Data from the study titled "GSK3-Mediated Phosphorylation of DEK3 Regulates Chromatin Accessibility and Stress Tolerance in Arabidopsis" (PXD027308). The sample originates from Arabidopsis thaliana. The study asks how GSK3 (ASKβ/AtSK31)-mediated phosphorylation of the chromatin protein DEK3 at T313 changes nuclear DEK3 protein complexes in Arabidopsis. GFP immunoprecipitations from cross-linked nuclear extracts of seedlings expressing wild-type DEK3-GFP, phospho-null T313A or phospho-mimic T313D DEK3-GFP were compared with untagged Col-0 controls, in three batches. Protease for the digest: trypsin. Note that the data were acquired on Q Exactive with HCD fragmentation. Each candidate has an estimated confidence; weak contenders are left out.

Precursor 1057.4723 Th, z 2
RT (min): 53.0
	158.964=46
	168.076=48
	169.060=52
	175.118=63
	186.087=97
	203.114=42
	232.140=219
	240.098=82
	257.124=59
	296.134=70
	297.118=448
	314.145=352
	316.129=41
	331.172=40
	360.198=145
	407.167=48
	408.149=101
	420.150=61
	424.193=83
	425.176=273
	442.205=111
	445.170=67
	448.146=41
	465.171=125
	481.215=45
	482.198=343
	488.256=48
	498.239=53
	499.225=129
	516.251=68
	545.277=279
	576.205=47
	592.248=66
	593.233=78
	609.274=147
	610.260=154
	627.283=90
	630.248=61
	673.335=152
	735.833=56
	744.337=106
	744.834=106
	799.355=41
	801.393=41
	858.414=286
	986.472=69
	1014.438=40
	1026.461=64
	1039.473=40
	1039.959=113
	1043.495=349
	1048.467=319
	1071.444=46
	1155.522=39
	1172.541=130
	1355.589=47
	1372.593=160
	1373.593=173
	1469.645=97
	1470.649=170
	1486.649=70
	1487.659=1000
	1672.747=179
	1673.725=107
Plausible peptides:
- QGQQGQPW[+31.9898]EGQGQQGQQGR	highly likely, 90%
Modified residues: dioxidation on W8; Calculated mass: 2112.9322 Da; Matched intensity: 83%; Backbone bonds with an ion: 16 of 18; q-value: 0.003; Observed mass: 2112.930 Da
Peak labels: 168.076 b2-H2O | 169.060 b2-NH3 | 175.118 y1 | 186.087 b2 | 232.140 y2 | 257.124 int(QQ) | 296.134 b3-H2O | 297.118 b3-NH3 | 314.145 b3 | 316.129 int(PW[+31.9898]) | 360.198 y3 | 424.193 b4-H2O | 425.176 b4-NH3 | 442.205 b4 | 445.170 int(PW[+31.9898]E) | 481.215 b5-H2O | 482.198 b5-NH3 | 488.256 y4 | 499.225 b5 | 545.277 y5 | 609.274 b6-H2O | 610.260 b6-NH3 | 627.283 b6 | 630.248 int(PW[+31.9898]EGQ) | 673.335 y6 | 744.337 y13++ | 744.834 y13++ isotope | 799.355 y14-H2O++ | 801.393 y7 | 858.414 y8 | 986.472 y9 | 1026.461 y10-NH3 | 1043.495 y10 | 1048.467 prec-H2O++ | 1071.444 b9 | 1172.541 y11 | 1372.593 y12-H2O | 1373.593 y12-H2O isotope | 1469.645 y13-H2O | 1470.649 y13-H2O isotope | 1487.659 y13 | 1672.747 y15